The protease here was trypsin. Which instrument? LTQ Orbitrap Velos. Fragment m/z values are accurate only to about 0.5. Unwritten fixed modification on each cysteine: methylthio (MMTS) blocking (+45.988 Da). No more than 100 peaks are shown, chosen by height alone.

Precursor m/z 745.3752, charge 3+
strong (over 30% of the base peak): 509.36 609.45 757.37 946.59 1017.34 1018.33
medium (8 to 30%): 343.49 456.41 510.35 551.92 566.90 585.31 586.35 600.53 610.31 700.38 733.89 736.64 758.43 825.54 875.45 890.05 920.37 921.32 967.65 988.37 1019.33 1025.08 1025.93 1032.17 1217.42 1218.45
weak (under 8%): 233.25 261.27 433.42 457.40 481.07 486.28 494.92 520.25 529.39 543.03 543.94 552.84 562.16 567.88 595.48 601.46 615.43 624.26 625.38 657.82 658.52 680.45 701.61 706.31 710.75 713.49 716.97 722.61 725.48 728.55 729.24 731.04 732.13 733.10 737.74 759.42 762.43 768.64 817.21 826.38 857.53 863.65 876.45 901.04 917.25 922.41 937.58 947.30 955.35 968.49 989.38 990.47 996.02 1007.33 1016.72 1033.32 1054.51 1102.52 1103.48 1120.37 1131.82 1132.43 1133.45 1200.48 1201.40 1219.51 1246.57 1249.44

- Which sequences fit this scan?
  GKDGKEFLLNDPYGDELPAR
Estimated probability: 99%

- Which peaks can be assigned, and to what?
  456.41,y4
585.31,y5
700.38,y6
757.37,y7
920.37,y8
1017.34,y9
509.36,y9²⁺
1132.43,y10
566.90,y10²⁺
1246.57,y11
680.45,y12²⁺
736.64,y13²⁺
967.65,y17²⁺
1025.08,y18²⁺
486.28,b5
762.43,b7
875.45,b8
988.37,b9
1102.52,b10
551.92,b10²⁺
1217.42,b11
609.45,b11²⁺
825.54,b15²⁺
890.05,b16²⁺
946.59,b17²⁺
600.53,b11-H2O²⁺
457.40,y4 13C
586.35,y5 13C
758.43,y7 13C
876.45,b8 13C
989.38,b9 13C
1018.33,y9 13C
1103.48,b10 13C
1133.45,y10 13C
1218.45,b11 13C

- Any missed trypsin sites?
  The sequence shows 2: after K2 and K5.

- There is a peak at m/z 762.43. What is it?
  m/z 762.43 is due to b7, that is, the first 7 residues (GKDGKEF), charge 1+.

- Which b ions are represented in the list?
  b5, b7, b8, b9, b10, b11, b15, b16 and b17.

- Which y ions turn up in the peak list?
  y4, y5, y6, y7, y8, y9, y10, y11, y12, y13, y17 and y18.